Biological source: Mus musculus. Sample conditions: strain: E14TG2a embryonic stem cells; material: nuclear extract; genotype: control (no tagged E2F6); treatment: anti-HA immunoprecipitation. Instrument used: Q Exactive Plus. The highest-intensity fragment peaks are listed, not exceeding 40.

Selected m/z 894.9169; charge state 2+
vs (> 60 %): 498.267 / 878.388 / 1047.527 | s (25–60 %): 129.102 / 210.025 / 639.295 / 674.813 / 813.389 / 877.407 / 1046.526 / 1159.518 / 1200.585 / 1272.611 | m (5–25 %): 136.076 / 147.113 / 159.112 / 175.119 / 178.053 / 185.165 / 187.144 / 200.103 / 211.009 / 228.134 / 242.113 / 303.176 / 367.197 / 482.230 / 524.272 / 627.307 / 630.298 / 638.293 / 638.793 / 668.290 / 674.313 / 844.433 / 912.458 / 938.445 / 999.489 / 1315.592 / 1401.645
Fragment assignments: 175.119 -> y1, 498.267 -> y4, 627.307 -> y5, 813.389 -> y6, 912.458 -> y7, 999.489 -> y8, 1159.518 -> y9, 1272.611 -> y10, 1401.645 -> y11, 242.113 -> b3-H2O
Best hit: TSAQELC(cam)SVWEPPER - 99%
Mods: carbamidomethylation on C7
Molecular formula: C76H117N21O27S
Theoretical neutral mass: 1787.8148 Da
Mass error: +2.5 ppm
Neutral mass: 1787.819 Da